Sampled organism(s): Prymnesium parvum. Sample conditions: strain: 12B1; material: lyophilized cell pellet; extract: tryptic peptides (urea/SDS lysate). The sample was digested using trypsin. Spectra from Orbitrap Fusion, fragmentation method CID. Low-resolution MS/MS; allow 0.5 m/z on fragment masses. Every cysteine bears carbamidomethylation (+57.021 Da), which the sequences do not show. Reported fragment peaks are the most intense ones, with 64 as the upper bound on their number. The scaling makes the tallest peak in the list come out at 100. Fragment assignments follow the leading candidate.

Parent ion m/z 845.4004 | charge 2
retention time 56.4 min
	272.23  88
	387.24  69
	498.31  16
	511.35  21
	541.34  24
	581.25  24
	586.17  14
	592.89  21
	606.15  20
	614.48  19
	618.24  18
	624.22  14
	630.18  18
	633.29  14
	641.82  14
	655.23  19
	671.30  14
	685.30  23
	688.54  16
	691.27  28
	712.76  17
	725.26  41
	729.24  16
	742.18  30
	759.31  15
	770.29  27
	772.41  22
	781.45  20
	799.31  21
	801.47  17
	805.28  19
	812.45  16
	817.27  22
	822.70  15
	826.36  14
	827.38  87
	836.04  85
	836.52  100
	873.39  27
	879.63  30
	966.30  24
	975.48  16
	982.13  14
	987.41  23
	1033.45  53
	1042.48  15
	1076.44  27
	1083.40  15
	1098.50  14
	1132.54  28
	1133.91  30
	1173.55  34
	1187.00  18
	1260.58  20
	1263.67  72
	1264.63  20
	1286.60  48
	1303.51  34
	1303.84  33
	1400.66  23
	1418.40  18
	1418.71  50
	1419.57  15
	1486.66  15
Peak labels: y2 +PR (272.23), y3 +D (387.24), y6 +GAV (614.48), y7 +A (685.30), y9 +ST (873.39), y10 +C (1033.45), y11 +V (1132.54), y12 +M (1263.67), y15++ +AQV (781.45), b7 (817.27), b10 +STA (1076.44), b13 +GAV (1303.51), b14 +D (1418.71), b5-NH3 (541.34), b7-H2O (799.31), b9-H2O (987.41), b13-NH3 (1286.60), b14-H2O (1400.66), precursor-H2O++ (836.52), y12 isotope (1264.63), b14 isotope (1419.57)
Call: QAQVMVCSTAGAVDPR (99%)
PTMs: only the fixed ones | Formula: C68H116N22O24S2